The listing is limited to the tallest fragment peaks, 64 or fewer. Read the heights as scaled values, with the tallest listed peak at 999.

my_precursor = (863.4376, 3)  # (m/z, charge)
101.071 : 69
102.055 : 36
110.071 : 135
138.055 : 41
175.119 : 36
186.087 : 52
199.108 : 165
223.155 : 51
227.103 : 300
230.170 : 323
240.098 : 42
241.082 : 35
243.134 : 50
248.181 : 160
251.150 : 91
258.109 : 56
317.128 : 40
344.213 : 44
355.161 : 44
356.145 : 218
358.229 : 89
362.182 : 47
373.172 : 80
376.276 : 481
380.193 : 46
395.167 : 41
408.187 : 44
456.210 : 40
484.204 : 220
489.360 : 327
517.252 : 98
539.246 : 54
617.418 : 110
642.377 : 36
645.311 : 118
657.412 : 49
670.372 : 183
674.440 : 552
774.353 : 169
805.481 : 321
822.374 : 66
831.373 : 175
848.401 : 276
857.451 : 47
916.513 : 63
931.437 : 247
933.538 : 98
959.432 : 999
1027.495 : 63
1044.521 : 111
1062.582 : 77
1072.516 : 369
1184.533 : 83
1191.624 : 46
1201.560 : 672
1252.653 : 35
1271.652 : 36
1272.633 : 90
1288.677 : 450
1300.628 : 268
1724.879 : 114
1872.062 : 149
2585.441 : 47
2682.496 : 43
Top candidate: HLEHQEGQLEVPEEQMGQLK[+229.1629], 99%
Mods: a TMT 6/10/11-plex tag on K20
Precursor mass error: +0.2 ppm
Share of listed intensity explained: 82%
Cleavages seen: 18 of 19
Organism: Homo sapiens
Neutral mass: 2587.291 Da
Explained peaks: 376.276 y1 | 489.360 y2 | 617.418 y3 | 674.440 y4 | 805.481 y5 | 933.538 y6 | 1062.582 y7 | 1191.624 y8 | 1288.677 y9 | 251.150 b2 | 380.193 b3 | 517.252 b4 | 645.311 b5 | 774.353 b6 | 831.373 b7 | 959.432 b8 | 1072.516 b9 | 1201.560 b10 | 1300.628 b11 | 657.412 y4-NH3 | 916.513 y6-NH3 | 1271.652 y9-NH3 | 362.182 b3-H2O | 1184.533 b10-NH3 | 223.155 a2 | 931.437 a8 | 1044.521 a9 | 1272.633 a11 | 186.087 internal GQ | 199.108 internal PE-CO | 227.103 internal PE | 240.098 internal QE-H2O | 243.134 internal LE | 258.109 internal QE | 317.128 internal QMG | 356.145 internal PEE | 395.167 internal EHQ | 484.204 internal PEEQ | 101.071 imm Q | 102.055 imm E | 110.071 imm H | 230.170 intact tag

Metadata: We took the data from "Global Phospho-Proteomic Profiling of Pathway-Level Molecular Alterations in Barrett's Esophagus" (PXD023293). Biological source: Homo sapiens. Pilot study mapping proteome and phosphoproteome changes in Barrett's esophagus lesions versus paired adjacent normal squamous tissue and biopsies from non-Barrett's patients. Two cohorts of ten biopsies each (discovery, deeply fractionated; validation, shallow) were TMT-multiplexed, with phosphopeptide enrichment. Sample conditions: material: esophageal biopsy; multiplexed: Barrett's esophagus, paired adjacent normal and non-Barrett's control biopsies. Proteolysis was carried out with trypsin. Instrument: Q Exactive HF-X. These are deconvoluted peaks, so an ion of higher charge, the precursor included, can appear at its 1+ m/z.